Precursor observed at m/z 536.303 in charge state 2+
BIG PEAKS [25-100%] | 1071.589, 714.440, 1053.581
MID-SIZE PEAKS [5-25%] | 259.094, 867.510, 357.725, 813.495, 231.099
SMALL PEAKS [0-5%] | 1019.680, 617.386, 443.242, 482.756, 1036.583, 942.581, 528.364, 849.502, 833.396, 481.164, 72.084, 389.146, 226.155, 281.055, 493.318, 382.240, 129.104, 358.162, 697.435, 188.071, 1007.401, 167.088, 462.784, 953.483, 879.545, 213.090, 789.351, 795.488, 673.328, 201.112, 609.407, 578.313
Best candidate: EEVPKRKW
Assignment confidence: 0.99
Formula: C49H78N14O13; Monoisotopic mass: 1070.5873 Da; Cleavages seen: 4 of 7; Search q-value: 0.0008; Species: Homo sapiens; Observed mass: 1070.591 Da
Assignments: 714.440 = y5, 259.094 = b2, 867.510 = b7, 357.725 = y5++, 813.495 = y6, 231.099 = a2, 617.386 = y4, 849.502 = b7-H2O, 358.162 = b3

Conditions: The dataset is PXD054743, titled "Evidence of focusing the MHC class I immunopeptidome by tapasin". Species sampled: Homo sapiens. Non-denaturing cell lysis, MHC class I immunoaffinity purification with pan-HLA class I antibody W6/32, acid elution of peptides, fractionation into 9 peptide pools per line; DDA on a SCIEX TripleTOF 5600+. No protease step here; the peptides were measured undigested. The mass spectrometer used for acquisition was TripleTOF 5600.